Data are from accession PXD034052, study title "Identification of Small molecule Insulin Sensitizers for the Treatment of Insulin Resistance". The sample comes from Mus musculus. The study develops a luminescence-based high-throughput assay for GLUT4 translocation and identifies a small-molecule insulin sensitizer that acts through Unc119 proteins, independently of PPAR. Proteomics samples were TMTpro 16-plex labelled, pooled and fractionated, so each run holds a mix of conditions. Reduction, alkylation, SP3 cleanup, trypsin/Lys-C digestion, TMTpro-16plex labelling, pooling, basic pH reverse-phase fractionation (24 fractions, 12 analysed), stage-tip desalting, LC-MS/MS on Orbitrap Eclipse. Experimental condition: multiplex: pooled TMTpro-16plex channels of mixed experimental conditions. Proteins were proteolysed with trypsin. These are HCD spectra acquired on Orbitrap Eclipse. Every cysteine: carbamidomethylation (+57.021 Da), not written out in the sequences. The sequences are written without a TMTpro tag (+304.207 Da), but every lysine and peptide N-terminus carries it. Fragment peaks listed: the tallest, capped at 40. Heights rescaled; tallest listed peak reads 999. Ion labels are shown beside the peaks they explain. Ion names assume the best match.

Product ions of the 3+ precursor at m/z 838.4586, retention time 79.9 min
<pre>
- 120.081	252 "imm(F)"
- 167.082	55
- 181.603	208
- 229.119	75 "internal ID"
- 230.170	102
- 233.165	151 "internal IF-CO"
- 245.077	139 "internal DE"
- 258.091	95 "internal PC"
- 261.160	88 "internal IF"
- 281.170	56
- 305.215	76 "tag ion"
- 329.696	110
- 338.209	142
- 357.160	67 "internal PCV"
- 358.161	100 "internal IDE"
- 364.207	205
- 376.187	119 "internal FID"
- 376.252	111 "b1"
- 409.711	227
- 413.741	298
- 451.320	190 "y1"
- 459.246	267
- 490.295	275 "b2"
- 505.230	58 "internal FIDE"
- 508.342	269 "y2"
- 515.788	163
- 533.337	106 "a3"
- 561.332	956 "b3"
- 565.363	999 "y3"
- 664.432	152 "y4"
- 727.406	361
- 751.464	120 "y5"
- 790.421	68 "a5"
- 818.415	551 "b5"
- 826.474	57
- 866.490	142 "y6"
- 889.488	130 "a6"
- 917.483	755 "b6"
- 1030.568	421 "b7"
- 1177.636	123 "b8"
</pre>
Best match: ANAPCVIFIDELDSVGGK
Chance of being right: 99%
Formula: C99[13C]14H183N23[15N]4O34S; Precursor error: +1.9 ppm; Cleavages seen: 13 of 17; Order not shown by the fragments: P4-C5, I9-L12